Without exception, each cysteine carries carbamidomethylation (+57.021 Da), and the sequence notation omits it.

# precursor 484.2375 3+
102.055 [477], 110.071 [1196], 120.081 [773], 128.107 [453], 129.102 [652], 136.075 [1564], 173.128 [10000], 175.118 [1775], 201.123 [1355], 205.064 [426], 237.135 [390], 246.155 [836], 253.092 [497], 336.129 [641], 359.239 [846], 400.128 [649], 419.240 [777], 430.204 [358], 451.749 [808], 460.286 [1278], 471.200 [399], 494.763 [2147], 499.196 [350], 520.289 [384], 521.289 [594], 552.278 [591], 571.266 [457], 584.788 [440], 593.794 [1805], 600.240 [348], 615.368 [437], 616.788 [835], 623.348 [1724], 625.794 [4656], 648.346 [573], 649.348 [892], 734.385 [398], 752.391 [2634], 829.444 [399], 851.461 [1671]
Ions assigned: 175.118 is y(1), 246.155 is y(2), 359.239 is y(3), 460.286 is y(4), 623.348 is y(5), 752.391 is y(6), 851.461 is y(7), 494.763 is y(8)^2+, 552.278 is y(9)^2+, 625.794 is y(10)^2+, 201.123 is b(2), 600.240 is b(5), 734.385 is y(6)-H2O, 593.794 is y(10)-CH4SO^2+, 616.788 is y(10)-H2O^2+, 173.128 is a(2), 237.135 is int. HV, 253.092 is int. DH, 400.128 is int. M[+15.9949]DH, 499.196 is int. M[+15.9949]DHV, 102.055 is imm(E), 110.071 is imm(H), 136.075 is imm(Y)
Top candidate: SIM[+15.9949]DHVEYTIAR (prob. 99%)
Molecular formula: C62H99N17O21S
Calculated mass: 1449.6922 Da
Intensity explained: 80%
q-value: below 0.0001
Observed mass: 1449.691 Da
Order taken from the database: S1-I2

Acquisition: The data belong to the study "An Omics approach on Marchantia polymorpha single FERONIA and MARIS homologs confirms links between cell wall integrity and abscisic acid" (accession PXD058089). Origin (species): Marchantia polymorpha. Recorded for this sample: run type: fraction series; material: thallus with rhizoids; pooled conditions: Tak-1, Tak-2, Mpfer-1, Mpmri-1; extract: strong cation exchange fractionation; fraction: SCX fraction 8. The digestion used trypsin. Spectra were recorded on Q Exactive Plus using HCD fragmentation.